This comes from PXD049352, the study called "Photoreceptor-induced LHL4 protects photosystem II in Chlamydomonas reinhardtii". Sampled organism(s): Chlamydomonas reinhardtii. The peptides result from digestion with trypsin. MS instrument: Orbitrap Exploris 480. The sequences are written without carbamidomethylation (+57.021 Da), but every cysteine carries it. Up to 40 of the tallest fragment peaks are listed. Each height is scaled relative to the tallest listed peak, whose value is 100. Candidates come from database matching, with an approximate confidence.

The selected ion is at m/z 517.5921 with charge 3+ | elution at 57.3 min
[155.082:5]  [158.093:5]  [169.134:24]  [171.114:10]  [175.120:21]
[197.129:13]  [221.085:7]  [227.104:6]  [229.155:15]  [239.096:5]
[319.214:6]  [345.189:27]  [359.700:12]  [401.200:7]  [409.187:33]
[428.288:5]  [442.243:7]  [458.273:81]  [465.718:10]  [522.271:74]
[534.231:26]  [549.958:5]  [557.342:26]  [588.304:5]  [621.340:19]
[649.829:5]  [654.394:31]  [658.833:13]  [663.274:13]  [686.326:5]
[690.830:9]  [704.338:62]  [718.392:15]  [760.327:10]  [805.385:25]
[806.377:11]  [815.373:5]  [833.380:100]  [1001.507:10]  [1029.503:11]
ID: GIDRFDEPVLSM(ox)R [very high]
Monoisotopic mass: 1549.7559 Da | Error: -0.9 ppm | Protein's organism: Chlamydomonas reinhardtii | Measured neutral mass: 1549.754 Da
Explained peaks:
158.093: y1-NH3
169.134: internal-PV-CO
171.114: b2
175.120: y1
197.129: internal-PV
227.104: internal-EP
345.189: y3-CH4SO
359.700: y6²⁺
409.187: y3
442.243: b4
458.273: y4-CH4SO
465.718: b8²⁺
522.271: y4
534.231: internal-DRFD
557.342: y5-CH4SO
621.340: y5
654.394: y6-CH4SO
658.833: y11-CH4SO²⁺
686.326: b6-H2O
690.830: y11²⁺
704.338: b6
718.392: y6
805.385: a7
815.373: b7-H2O
833.380: b7
1001.507: a9
1029.503: b9